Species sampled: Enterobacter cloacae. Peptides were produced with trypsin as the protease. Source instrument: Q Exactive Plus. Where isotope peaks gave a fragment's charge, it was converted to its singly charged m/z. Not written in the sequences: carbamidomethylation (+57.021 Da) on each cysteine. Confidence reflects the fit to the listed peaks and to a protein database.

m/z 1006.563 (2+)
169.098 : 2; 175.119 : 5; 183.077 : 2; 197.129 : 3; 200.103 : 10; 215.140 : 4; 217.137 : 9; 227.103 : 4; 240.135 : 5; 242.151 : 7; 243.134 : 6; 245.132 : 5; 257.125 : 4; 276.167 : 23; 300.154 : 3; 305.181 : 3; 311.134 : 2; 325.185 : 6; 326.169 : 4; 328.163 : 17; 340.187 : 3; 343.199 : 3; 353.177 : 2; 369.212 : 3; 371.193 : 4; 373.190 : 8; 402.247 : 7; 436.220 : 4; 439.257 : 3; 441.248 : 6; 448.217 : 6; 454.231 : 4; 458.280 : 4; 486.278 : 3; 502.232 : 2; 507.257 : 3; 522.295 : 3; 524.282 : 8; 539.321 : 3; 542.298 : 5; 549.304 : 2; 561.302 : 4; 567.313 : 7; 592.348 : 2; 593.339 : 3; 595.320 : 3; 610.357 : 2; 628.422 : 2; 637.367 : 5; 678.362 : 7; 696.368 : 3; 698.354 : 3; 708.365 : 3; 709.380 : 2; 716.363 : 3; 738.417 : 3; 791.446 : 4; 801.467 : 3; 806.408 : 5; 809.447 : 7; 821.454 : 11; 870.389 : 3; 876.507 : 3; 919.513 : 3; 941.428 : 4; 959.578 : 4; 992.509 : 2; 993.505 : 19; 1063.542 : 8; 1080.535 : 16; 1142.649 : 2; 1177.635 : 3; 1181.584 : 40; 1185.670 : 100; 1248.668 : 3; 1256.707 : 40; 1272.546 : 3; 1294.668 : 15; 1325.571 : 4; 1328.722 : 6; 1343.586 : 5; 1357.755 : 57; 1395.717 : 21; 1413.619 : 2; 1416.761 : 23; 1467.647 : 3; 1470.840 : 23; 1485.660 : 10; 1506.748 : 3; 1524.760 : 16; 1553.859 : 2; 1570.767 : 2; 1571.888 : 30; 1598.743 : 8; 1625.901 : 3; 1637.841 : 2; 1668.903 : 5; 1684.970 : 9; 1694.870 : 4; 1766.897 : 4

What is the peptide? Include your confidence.
1) AQQLTLTAPEMTVLIGGLR [0.99]

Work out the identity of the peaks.
169.098 int. AP | 175.119 y(1) | 183.077 b(2)-NH3 | 197.129 int. LT-H2O | 200.103 b(2) | 215.140 int. LT | 227.103 int. PE | 242.151 int. QL | 257.125 int. QQ | 311.134 b(3)-NH3 | 325.185 int. QLT-H2O | 328.163 b(3) | 343.199 int. QLT | 402.247 y(4) | 441.248 b(4) | 524.282 b(5)-H2O | 542.298 b(5) | 593.339 y(11)++ | 628.422 y(6) | 637.367 b(6)-H2O | 738.417 b(7)-H2O | 809.447 b(8)-H2O | 959.578 y(9) | 1185.670 y(11) | 1256.707 y(12) | 1357.755 y(13) | 1470.840 y(14) | 1571.888 y(15) | 1684.970 y(16)

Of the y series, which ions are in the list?
y1, y4, y6, y9, y11, y12, y13, y14, y15 and y16.

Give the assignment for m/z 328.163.
Ion: b(3). m/z: 328.163. Corresponds to the first 3 residues (AQQ), charge 1+.

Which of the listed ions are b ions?
b2, b3, b4 and b5.

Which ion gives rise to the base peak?
At m/z 1185.670: y(11), corresponding to the last 11 residues (PEMTVLIGGLR), charge 1+.